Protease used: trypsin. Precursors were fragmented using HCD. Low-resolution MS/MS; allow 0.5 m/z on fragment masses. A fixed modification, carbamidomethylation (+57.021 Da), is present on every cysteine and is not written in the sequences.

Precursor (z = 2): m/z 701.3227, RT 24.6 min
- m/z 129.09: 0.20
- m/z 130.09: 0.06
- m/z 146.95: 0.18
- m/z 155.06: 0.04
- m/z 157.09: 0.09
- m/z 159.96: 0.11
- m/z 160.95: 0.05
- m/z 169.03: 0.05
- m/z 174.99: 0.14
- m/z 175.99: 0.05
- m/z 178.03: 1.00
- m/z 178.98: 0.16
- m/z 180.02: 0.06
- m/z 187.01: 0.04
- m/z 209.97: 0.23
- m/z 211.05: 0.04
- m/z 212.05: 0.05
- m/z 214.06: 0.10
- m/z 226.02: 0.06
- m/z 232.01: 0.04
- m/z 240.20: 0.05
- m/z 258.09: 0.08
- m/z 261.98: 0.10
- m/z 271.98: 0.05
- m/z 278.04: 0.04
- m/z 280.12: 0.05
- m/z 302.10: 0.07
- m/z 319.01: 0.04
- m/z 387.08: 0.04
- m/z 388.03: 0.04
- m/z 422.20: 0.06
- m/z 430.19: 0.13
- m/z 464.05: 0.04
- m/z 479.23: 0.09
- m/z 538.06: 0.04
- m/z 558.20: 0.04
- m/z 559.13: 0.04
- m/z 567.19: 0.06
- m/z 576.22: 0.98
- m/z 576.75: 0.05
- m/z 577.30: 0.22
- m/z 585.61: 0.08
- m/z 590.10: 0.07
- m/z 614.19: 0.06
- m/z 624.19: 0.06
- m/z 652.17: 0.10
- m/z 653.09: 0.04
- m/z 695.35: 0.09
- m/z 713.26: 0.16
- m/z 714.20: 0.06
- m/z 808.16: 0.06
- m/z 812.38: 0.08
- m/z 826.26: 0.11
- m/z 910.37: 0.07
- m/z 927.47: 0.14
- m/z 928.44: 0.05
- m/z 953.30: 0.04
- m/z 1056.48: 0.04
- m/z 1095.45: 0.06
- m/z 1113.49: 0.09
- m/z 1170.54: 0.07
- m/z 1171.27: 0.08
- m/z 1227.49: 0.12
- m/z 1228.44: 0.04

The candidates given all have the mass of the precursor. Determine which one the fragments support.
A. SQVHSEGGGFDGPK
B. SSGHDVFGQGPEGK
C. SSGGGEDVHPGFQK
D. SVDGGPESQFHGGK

C, namely SSGGGEDVHPGFQK.

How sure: secure, 99%
Interpreted peaks: 129.09 y1-18, 146.95 y1 or a2, 157.09 b2-18, 174.99 b2, 214.06 b3-18, 232.01 b3, 258.09 y2-17, 271.98 b4-17, 422.20 y3, 479.23 y4, 558.20 y5-18, 576.22 y5, 590.10 b7, 614.19 y12^2, 695.35 y6-18, 713.26 y6, 714.20 y6 isotope, 808.16 b9-18, 812.38 y7, 826.26 b9, 910.37 y8-17, 927.47 y8, 928.44 y8 isotope, 1056.48 y9, 1095.45 y10-18, 1113.49 y10, 1170.54 y11, 1227.49 y12, 1228.44 y12 isotope